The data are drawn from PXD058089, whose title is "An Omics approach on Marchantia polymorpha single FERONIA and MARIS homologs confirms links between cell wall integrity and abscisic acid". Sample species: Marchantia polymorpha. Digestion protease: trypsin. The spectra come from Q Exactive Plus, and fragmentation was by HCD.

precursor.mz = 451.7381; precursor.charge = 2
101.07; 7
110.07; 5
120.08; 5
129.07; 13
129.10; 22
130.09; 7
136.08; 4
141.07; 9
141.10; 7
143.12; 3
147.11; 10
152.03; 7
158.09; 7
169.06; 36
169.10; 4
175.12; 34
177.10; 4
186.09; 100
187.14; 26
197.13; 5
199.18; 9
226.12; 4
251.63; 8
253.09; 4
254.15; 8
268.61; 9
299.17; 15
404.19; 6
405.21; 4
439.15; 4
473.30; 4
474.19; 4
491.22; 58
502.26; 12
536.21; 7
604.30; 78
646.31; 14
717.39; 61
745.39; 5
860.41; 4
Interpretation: GQIISNDR (99%)
Modified residues: none | Formula: C36H63N13O14 | Calculated mass: 901.4617 Da | Explained intensity: 64% | Bonds covered: 5 of 7 | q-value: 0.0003 | Source protein: Uncharacterized protein (AXG93_1333s1080, A0A176WRK7) | Protein positions: 420-427 | Organism: Marchantia polymorpha | Residues whose order the peaks leave open: G1-Q2, N6-D7
Annotated peaks: 186.09 -> b2 | 604.30 -> y5 | 717.39 -> y6 | 491.22 -> y4 | 169.06 -> b2-NH3 | 175.12 -> y1 | 299.17 -> b3 | 158.09 -> a2 | 101.07 -> imm(Q) | 404.19 -> y3 | 474.19 -> y4-NH3
Likely interfering peptide: APADHDVGSPTER (3+, m/z 451.21): 169.10 -> b2 | 405.21 -> y3 | 502.26 -> y4 | 646.31 -> y6 | 745.39 -> y7 | 860.41 -> y8